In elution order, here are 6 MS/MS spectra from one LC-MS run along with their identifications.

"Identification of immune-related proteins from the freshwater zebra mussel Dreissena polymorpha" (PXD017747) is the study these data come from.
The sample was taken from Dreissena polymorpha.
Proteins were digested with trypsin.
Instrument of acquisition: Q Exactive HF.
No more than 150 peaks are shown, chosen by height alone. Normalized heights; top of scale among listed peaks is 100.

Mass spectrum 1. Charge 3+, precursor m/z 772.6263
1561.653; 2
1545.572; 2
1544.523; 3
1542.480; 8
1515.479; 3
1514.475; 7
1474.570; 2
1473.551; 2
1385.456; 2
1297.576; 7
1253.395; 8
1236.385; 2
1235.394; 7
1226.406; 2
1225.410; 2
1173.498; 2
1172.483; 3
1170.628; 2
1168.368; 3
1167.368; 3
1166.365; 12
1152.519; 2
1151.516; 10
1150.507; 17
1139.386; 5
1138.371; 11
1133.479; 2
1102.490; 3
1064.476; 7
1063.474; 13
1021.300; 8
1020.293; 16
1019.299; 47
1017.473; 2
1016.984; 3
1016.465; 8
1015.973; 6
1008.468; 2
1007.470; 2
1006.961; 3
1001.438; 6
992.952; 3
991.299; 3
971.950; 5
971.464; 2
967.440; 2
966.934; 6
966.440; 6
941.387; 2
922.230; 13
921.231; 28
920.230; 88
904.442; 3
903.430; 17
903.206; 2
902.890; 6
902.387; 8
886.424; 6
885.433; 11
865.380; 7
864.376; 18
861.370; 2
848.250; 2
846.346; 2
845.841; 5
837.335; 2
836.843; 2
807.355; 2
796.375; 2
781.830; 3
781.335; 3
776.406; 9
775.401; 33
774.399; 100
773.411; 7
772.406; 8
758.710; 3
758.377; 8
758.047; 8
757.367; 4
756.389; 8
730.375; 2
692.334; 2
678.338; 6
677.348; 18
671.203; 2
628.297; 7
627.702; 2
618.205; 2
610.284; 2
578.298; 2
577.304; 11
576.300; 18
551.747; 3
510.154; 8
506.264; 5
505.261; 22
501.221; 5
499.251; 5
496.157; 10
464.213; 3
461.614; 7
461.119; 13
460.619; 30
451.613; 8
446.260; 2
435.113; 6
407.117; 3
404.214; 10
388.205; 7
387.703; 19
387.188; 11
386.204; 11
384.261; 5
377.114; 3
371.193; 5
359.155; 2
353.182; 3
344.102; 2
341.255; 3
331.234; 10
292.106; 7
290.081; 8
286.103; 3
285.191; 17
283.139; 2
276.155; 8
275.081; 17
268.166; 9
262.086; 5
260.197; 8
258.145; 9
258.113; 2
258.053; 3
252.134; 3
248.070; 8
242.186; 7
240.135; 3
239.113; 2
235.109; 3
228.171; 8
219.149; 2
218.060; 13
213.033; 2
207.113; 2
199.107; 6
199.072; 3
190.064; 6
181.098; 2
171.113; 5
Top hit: C[Carbamidomethyl]GGC[Carbamidomethyl]C[Carbamidomethyl]TSDVFSC[Carbamidomethyl]EPTATQEK with a sodium ion in place of a proton (+21.982 Da); the site is not settled
Confidence: 90%
Annotation:
PT-CO internal 171.113
PT-H2O internal 181.098
a2 190.064
PT internal 199.107
FS-CO internal 207.113
b2 218.060
FS internal 235.109
SC[Carbamidomethyl] internal 248.070
y2-H2O 258.145
C[Carbamidomethyl]T internal 262.086
b3 275.081
y2 276.155
C[Carbamidomethyl]E internal 290.081
TQE internal 359.155
PTAT internal 371.193
SC[Carbamidomethyl]E internal 377.114
y3-H2O 386.204
y3-NH3 387.188
y7++ 387.703
y7++ M+1 388.205
y3 404.214
a4 407.117
b4 435.113
PTATQ internal 499.251
y4 505.261
y4 M+1 506.264
y5 576.300
y5 M+1 577.304
PTATQE internal 628.297
y6 677.348
y7-H2O 756.389
y7-NH3 757.367
y7 774.399
y7 M+1 775.401
y7 M+2 776.406
y15++ 861.370
y8-H2O 885.433
y8-NH3 886.424
b8 920.230
b8 M+1 921.231
b8 M+2 922.230
y16++ 941.387
a9 991.299
b9 1019.299
y9 1063.474
y9 M+1 1064.476
y10-NH3 1133.479
a10 1138.371
y10 1150.507
y10 M+1 1151.516
y10 M+2 1152.519
b10 1166.365
b10 M+1 1167.368
b10 M+2 1168.368
a11 1225.410
a11 M+1 1226.406
b11-H2O 1235.394
b11 1253.395
y11 1297.576
a13 1514.475
a13 M+1 1515.479
b13 1542.480

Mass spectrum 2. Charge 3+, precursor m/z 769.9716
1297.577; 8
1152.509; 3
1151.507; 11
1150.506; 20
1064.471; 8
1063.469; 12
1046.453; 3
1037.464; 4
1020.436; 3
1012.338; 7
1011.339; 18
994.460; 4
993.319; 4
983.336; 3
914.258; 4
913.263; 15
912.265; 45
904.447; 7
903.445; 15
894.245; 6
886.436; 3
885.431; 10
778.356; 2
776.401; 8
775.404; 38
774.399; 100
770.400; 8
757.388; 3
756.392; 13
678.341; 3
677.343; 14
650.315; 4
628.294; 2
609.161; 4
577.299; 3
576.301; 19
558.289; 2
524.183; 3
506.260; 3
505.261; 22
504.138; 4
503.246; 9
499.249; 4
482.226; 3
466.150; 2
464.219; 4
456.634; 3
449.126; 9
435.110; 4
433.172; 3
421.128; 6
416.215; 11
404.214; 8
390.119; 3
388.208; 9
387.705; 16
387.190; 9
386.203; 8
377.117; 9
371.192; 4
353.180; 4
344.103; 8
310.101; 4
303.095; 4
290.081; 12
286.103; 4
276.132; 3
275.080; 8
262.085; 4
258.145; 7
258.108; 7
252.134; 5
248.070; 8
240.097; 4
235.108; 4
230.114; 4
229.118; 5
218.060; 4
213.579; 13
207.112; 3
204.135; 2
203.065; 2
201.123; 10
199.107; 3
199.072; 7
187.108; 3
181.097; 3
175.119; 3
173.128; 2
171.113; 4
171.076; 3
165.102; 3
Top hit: C[Carbamidomethyl]GGC[Carbamidomethyl]C[Propionamide]TSDVFSC[Carbamidomethyl]EPTATQEK
Confidence: 90%
Annotation:
PT-CO internal 171.113
PT-H2O internal 181.097
PT internal 199.107
SD internal 203.065
FS-CO internal 207.112
b2 218.060
TQ internal 230.114
FS internal 235.108
QE-H2O internal 240.097
SC[Carbamidomethyl] internal 248.070
QE internal 258.108
y2-H2O 258.145
C[Carbamidomethyl]E-CO internal 262.085
b3 275.080
C[Carbamidomethyl]E internal 290.081
PTAT internal 371.192
y3-H2O 386.203
y3-NH3 387.190
y7++ 387.705
y7++ M+1 388.208
y3 404.214
b4 435.110
GGC[Carbamidomethyl]C[Propionamide] internal 449.126
PTATQ internal 499.249
y4 505.261
y4 M+1 506.260
FSC[Carbamidomethyl]E internal 524.183
y5-H2O 558.289
y5 576.301
b5 609.161
PTATQE internal 628.294
y6 677.343
y6 M+1 678.341
y7-H2O 756.392
y7 774.399
y7 M+1 775.404
y7 M+2 776.401
y8-H2O 885.431
y8-H2O M+1 886.436
b8-H2O 894.245
y8 903.445
y8 M+1 904.447
b8 912.265
b8 M+1 913.263
a9 983.336
b9-H2O 993.319
b9 1011.339
b9 M+1 1012.338
y9-NH3 1046.453
y9 1063.469
y9 M+1 1064.471
y10 1150.506
y10 M+1 1151.507
y10 M+2 1152.509
y11 1297.577

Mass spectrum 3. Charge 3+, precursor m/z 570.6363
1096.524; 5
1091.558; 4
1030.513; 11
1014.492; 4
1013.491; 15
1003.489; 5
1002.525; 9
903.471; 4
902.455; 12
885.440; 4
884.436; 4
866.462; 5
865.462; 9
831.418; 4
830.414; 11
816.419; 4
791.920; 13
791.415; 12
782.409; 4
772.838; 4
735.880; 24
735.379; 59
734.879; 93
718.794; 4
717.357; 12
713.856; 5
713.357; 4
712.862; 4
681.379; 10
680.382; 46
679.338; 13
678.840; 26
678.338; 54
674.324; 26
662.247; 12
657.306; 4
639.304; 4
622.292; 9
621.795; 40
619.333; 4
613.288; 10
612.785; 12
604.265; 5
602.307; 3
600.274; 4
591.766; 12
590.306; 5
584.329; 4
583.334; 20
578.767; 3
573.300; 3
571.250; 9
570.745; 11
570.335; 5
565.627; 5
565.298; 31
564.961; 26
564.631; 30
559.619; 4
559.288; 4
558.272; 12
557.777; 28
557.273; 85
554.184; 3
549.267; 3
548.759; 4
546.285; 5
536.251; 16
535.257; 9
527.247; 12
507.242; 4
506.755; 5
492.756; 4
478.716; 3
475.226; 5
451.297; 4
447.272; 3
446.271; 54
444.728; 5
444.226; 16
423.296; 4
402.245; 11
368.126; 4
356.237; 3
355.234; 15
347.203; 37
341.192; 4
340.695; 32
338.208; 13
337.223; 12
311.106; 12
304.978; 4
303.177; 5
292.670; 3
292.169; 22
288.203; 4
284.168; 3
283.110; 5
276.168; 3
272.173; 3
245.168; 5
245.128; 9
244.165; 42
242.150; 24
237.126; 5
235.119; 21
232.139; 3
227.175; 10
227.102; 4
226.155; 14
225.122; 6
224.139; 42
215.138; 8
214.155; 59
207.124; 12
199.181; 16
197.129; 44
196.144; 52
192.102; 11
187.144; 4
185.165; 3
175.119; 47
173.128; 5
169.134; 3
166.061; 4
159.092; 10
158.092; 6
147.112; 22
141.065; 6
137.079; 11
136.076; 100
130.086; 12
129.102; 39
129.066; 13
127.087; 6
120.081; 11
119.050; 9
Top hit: QLLIEPEGQPHVATR and a sodium ion in place of a proton (+21.982 Da), position not fixed by the fragments
Confidence: 90%
Annotation:
y1-NH3 158.092
y1 175.119
LL-CO internal 199.181
PH-CO internal 207.124
a2 214.155
b2-H2O 224.139
b2-NH3 225.122
PE internal 227.102
LL internal 227.175
PH internal 235.119
b2 242.150
y2 276.168
y5++ 292.169
y5++ M+1 292.670
b3-H2O 337.223
b3-NH3 338.208
y6++ 340.695
y3 347.203
b3 355.234
b3 M+1 356.237
y4 446.271
y4 M+1 447.272
y10++ 546.285
p-H2O+++ 564.631
p-H2O+++ M+1 564.961
p-H2O+++ M+2 565.298
y5 583.334
y11-H2O++ 612.785
y11-H2O++ M+1 613.288
y11++ 621.795
y11++ M+1 622.292
y12++ 678.338
y12++ M+1 678.840
y12++ M+2 679.338
y6 680.382
y13++ 734.879
y13++ M+1 735.379
y13++ M+2 735.880
y14-H2O++ 782.409
y14++ 791.415
y14++ M+1 791.920
y8 865.462
y8 M+1 866.462
b8-NH3 885.440
b8 902.455
a9 1002.525
b9-NH3 1013.491
b9-NH3 M+1 1014.492
b9 1030.513
y10 1091.558

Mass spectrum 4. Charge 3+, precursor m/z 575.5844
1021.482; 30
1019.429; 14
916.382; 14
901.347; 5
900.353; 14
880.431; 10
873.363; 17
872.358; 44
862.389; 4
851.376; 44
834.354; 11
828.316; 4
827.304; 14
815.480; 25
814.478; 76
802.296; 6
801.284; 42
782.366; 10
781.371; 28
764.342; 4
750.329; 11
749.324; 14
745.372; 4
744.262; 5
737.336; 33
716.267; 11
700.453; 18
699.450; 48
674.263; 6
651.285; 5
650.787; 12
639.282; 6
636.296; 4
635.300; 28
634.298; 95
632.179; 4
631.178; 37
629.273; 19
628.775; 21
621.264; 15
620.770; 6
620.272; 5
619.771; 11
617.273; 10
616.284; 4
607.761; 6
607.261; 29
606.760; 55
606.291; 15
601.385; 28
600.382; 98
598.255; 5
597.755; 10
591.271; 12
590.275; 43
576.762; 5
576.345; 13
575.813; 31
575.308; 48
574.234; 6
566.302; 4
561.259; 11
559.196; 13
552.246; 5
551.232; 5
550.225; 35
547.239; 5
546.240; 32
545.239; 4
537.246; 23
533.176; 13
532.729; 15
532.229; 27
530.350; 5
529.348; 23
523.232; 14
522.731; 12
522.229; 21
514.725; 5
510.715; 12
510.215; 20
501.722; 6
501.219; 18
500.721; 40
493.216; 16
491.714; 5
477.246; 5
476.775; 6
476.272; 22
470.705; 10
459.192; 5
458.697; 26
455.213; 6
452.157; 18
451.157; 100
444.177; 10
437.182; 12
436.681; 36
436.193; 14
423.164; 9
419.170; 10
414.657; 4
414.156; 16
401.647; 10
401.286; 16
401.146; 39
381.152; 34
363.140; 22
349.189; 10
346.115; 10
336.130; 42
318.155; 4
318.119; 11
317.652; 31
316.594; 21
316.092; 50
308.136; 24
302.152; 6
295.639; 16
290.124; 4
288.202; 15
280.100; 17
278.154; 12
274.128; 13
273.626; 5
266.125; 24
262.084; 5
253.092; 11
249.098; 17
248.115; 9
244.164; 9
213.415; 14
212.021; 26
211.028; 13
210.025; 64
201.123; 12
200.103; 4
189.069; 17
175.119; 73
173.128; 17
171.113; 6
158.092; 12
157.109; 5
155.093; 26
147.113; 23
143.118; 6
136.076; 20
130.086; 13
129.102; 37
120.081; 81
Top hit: HQDPDITVFPTC[Carbamidomethyl]TR with a calcium ion in place of two protons (+37.947 Da); the site is not settled
Confidence: 90%
Annotation:
Imm-F 120.081
y1-H2O 157.109
y1-NH3 158.092
y1 175.119
b2-H2O 248.115
b2-NH3 249.098
b2 266.125
b5++ 316.092
b5++ M+1 316.594
y5++ 317.652
y5++ M+1 318.155
b7-H2O++ 414.156
b7-H2O++ M+1 414.657
y3-NH3 419.170
y3 436.193
y4 537.246
y5-H2O 616.284
y5-NH3 617.273
b5 631.178
b5 M+1 632.179
y5 634.298
y5 M+1 635.300
a6 716.267
b6 744.262
y6-NH3 764.342
y6 781.371
b7-H2O 827.304
y7 880.431

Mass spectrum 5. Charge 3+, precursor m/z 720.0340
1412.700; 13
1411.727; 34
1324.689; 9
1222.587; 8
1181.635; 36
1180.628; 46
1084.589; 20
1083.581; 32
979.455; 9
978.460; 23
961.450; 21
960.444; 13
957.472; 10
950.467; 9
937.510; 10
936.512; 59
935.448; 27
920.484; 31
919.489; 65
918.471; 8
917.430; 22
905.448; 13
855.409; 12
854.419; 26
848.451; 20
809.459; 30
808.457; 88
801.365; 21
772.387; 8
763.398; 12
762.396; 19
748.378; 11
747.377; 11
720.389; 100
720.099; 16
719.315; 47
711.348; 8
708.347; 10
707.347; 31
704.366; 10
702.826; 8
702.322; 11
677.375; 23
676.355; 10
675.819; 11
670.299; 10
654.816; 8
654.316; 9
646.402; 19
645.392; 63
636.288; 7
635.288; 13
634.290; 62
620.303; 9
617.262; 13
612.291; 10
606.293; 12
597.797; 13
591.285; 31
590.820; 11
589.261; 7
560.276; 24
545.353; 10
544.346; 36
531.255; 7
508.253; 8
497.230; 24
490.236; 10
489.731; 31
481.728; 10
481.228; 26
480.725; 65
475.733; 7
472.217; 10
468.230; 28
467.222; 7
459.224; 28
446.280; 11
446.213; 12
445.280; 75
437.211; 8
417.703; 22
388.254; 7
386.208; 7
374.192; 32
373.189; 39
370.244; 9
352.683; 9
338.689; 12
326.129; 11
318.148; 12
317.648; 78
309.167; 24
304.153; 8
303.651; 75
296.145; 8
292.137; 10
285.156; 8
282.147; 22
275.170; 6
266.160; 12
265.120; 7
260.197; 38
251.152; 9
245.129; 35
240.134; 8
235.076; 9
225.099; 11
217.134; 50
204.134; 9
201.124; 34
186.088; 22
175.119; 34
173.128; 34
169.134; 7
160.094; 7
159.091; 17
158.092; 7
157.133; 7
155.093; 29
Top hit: HK[Carbamyl]GMHISGSPFQYTVGQLK
Confidence: 85%
Competing matches: [Carbamyl]-HKGMHISGSPFQYTVGQLK (5%)
Annotation (first sequence):
GQ-CO internal 158.092
IS-CO internal 173.128
GQ internal 186.088
IS internal 201.124
PF-CO internal 217.134
PF internal 245.129
HI internal 251.152
y2 260.197
YT internal 265.120
VGQ internal 285.156
b2-NH3 292.137
b2 309.167
b5++ 317.648
b5++ M+1 318.148
GMH internal 326.129
y3-H2O 370.244
PFQ internal 373.189
y3 388.254
b7++ 417.703
b8-H2O++ 437.211
y4 445.280
b8++ 446.213
y4 M+1 446.280
b9-H2O++ 480.725
b9-H2O++ M+1 481.228
b9-H2O++ M+2 481.728
b9++ 489.731
b9++ M+1 490.236
b4 497.230
y5 544.346
y5 M+1 545.353
y10++ 590.820
a5 606.293
b5-NH3 617.262
b5 634.290
b5 M+1 635.288
b5 M+2 636.288
y6 645.392
y6 M+1 646.402
b12++ 675.819
b6 747.377
b6 M+1 748.378
y7 808.457
y7 M+1 809.459
y8-NH3 919.489
y8 936.512
y8 M+1 937.510
a9 950.467
b9-H2O 960.444
b9-NH3 961.450
b9 978.460
b9 M+1 979.455
y9 1083.581
y9 M+1 1084.589
y10 1180.628
y10 M+1 1181.635
b11 1222.587
y12 1324.689
y13 1411.727

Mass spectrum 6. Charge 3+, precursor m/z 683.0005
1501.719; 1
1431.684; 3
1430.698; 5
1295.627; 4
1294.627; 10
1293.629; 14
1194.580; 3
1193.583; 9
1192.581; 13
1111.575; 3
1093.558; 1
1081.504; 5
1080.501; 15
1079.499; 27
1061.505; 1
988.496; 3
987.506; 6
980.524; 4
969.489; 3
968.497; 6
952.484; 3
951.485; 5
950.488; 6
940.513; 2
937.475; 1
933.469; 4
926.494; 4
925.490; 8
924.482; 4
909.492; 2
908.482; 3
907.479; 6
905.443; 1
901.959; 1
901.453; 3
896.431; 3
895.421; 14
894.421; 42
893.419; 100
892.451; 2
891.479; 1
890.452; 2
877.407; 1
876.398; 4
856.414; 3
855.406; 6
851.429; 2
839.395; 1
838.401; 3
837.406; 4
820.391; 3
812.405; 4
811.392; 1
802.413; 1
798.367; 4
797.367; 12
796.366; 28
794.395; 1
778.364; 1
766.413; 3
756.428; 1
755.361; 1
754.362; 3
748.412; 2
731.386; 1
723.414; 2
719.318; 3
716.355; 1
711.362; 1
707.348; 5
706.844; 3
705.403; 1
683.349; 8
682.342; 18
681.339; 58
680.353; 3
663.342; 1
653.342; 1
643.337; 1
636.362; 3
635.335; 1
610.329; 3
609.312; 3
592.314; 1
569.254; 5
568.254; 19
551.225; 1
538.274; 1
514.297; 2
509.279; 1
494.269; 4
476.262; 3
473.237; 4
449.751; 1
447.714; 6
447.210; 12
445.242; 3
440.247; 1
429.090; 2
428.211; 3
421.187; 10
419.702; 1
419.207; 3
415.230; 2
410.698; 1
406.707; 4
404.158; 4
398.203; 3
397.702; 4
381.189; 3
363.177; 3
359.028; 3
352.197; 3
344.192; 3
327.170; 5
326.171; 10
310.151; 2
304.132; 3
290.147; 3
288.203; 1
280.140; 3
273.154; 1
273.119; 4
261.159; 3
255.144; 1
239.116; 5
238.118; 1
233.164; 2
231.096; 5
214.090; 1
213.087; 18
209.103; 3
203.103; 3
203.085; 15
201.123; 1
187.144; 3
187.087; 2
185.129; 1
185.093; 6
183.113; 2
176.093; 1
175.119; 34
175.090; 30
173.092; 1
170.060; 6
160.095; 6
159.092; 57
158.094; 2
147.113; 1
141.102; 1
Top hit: MATK[Carbamyl]AAHTLWPDLFMDR
Confidence: 90%
Annotation:
y1-NH3 158.094
Imm-W 159.092
Imm-W M+1 160.095
AT internal 173.092
a2 175.090
y1 175.119
a2 M+1 176.093
PD-CO internal 185.093
b2 203.085
AH internal 209.103
PD internal 213.087
PD internal M+1 214.090
LF-CO internal 233.164
b4++ 238.118
HT internal 239.116
TK[Carbamyl]-H2O internal 255.144
LF internal 261.159
y2-NH3 273.119
TK[Carbamyl] internal 273.154
AAH internal 280.140
y2 290.147
b3 304.132
AHT internal 310.151
PDL internal 326.171
ATK[Carbamyl] internal 344.192
HTL internal 352.197
AAHT internal 381.189
y3-NH3 404.158
ATK[Carbamyl]A internal 415.230
b8-H2O++ 419.207
b8-NH3++ 419.702
y3 421.187
b8++ 428.211
y7++ 447.210
y7++ M+1 447.714
PDLF internal 473.237
HTLW internal 538.274
y4-NH3 551.225
y4 568.254
y4 M+1 569.254
y5 681.339
y5 M+1 682.342
y5 M+2 683.349
y11-H2O++ 706.844
y11-H2O++ M+1 707.348
b7 754.362
b7 M+1 755.361
y6 796.366
y6 M+1 797.367
y6 M+2 798.367
b8-H2O 837.406
b8 855.406
b8 M+1 856.414
y7-NH3 876.398
y7-NH3 M+1 877.407
y7 893.419
y7 M+1 894.421
y7 M+2 895.421
y7 M+3 896.431
b9-H2O 950.488
b9-H2O M+1 951.485
b9-H2O M+2 952.484
b9 968.497
y8 1079.499
y8 M+1 1080.501
y8 M+2 1081.504
y9 1192.581
y9 M+1 1193.583
y9 M+2 1194.580
y10 1293.629
y10 M+1 1294.627
y10 M+2 1295.627
y11 1430.698
y12 1501.719